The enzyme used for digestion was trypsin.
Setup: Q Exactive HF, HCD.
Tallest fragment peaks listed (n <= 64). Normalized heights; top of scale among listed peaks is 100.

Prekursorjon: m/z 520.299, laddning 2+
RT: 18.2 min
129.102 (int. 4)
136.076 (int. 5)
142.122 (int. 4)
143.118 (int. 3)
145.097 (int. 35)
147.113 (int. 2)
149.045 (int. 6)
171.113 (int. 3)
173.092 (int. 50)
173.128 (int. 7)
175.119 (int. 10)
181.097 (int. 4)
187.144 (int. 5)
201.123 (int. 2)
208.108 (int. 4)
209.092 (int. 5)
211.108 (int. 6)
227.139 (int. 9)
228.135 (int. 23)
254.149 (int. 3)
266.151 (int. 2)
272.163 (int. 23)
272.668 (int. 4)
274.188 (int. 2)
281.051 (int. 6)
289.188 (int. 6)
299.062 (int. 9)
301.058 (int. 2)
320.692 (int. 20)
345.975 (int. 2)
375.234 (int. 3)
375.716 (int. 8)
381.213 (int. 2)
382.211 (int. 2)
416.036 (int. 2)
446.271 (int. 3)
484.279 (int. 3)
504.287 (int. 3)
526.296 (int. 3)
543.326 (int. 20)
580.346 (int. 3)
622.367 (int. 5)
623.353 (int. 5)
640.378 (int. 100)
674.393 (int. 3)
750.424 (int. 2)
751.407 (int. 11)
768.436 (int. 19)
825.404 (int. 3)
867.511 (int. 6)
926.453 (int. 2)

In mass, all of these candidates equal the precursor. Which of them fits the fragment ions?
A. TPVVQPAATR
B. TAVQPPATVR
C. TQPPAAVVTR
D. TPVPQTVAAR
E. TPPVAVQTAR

B

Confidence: secure
Assigned peaks:
- AV-CO internal, 143.118
- a(2), 145.097
- AV internal, 171.113
- b(2), 173.092
- TV-CO internal, 173.128
- y(1), 175.119
- TV internal, 201.123
- VQ internal, 228.135
- b(3)-H2O, 254.149
- PPA internal, 266.151
- b(3), 272.163
- y(2), 274.188
- y(6)++, 320.692
- y(3), 375.234
- y(7)-H2O++, 375.716
- b(4)-H2O, 382.211
- y(4), 446.271
- y(5)-NH3, 526.296
- y(5), 543.326
- y(6)-H2O, 622.367
- y(6)-NH3, 623.353
- y(6), 640.378
- y(7)-H2O, 750.424
- y(7)-NH3, 751.407
- y(7), 768.436
- y(8), 867.511